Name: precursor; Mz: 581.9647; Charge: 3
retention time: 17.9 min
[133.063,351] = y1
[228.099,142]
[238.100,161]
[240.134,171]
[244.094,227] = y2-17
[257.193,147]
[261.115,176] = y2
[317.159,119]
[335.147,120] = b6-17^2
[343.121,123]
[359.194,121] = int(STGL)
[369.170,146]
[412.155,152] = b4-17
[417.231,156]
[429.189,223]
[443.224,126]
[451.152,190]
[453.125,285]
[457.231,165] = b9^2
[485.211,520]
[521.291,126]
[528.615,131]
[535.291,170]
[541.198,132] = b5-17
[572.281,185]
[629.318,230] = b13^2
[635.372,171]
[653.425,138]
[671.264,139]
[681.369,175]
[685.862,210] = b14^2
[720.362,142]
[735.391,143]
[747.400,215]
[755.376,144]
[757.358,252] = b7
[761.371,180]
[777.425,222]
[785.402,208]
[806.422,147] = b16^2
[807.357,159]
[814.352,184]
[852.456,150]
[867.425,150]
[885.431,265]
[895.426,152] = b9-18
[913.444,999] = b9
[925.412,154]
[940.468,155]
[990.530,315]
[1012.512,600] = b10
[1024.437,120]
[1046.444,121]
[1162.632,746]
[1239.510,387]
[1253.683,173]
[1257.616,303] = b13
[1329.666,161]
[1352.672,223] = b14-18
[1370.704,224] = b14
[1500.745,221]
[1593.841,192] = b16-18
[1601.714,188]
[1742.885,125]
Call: NGQEEKAGVVSTGLIQN - fairly confident
Mass error: -4.4 ppm
Bonds covered: 7 of 16
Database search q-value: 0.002
Residues the ladder does not order: N1-A7, G8-V9, S11-G13

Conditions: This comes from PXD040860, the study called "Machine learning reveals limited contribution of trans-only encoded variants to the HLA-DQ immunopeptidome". Species of origin: Homo sapiens. The sample: run type: fraction series; strain: IHW09043; material: HLA-homozygous B lymphoblastoid cells; medium: RPMI with 15% fetal bovine serum and sodium pyruvate; extract: HLA-DQ-bound peptides (SPVL3 antibody affinity eluate); fraction: RP-HPLC fraction 18. Note that the peptides were measured with no protease digestion. Acquisition instrument: TripleTOF 5600.